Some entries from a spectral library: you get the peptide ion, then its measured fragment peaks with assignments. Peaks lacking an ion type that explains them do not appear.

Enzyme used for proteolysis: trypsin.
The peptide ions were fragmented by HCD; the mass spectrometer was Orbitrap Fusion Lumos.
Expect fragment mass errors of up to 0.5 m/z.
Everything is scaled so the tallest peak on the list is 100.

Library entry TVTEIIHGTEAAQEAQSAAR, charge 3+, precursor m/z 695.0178
173.07 100 a2
201.07 37 b2
404.26 27 y4
532.26 43 y5
576.72 35 b11 2+
603.32 72 y6
713.95 51 y14 2+
732.45 63 y7
733.49 24 y7 iso1
827.39 25 y16 2+
860.39 26 y8
941.83 41 y18 2+
1152.56 38 b11
1289.62 45 y13
1290.62 26 y13 iso1
Chance of being right: 0.99